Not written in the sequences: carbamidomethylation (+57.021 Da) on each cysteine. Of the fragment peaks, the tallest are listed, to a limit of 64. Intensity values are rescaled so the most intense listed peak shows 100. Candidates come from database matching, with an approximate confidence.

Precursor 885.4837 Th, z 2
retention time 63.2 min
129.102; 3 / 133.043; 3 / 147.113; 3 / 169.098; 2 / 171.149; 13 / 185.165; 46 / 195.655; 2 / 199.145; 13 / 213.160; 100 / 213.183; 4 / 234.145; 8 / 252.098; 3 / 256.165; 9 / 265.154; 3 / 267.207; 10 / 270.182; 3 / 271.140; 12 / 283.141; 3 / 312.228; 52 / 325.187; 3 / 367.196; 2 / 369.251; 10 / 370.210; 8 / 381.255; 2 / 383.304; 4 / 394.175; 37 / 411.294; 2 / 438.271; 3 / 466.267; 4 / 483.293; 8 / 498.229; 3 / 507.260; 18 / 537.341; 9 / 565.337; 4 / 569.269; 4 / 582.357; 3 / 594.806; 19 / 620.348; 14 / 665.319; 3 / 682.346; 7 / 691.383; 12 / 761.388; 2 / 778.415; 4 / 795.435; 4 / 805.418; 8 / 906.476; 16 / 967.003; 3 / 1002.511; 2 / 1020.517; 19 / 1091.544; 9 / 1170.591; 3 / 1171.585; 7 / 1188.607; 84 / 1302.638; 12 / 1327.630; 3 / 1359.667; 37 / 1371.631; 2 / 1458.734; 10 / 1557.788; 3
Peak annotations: 147.113 = y_1+ | 234.145 = y_2+ | 394.175 = y_3+ | 507.260 = y_4+ | 620.348 = y_5+ | 691.383 = y_6+ | 805.418 = y_7+ | 906.476 = y_8+ | 1020.517 = y_9+ | 1091.544 = y_10+ | 1188.607 = y_11+ | 594.806 = y_11++ | 1302.638 = y_12+ | 1359.667 = y_13+ | 1458.734 = y_14+ | 1557.788 = y_15+ | 213.160 = b_2+ | 312.228 = b_3+ | 411.294 = b_4+ | 582.357 = b_6+ | 129.102 = y_1-H2O+ | 1002.511 = y_9-H2O+ | 1170.591 = y_11-H2O+ | 1171.585 = y_11-NH3+ | 565.337 = b_6-NH3+ | 185.165 = a_2+ | 383.304 = a_4+ | 169.098 = int PA | 171.149 = int VV-CO | 199.145 = int VV | 256.165 = int VVG | 271.140 = int VGN | 283.141 = int NPA | 369.251 = int IVVG | 370.210 = int VVGN | 498.229 = int PANTN | 569.269 = int PANTNA | 133.043 = imm. C(cam)
Peptide candidates:
1. VIVVGNPANTNALICSK (confident, 99%)
Mods: only the fixed ones
Elemental formula: C76H132N22O24S
Calculated monoisotopic mass: 1768.9506 Da
Error: +1.3 ppm
Explained intensity: 88%
Bonds covered: 15 of 16
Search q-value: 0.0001
Measured neutral mass: 1768.953 Da
Residues whose order the peaks leave open: V1-I2

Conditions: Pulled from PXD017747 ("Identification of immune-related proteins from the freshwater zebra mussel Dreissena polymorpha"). Species sampled: Dreissena polymorpha. For digestion, trypsin was used. For these measurements the instrument was Q Exactive HF.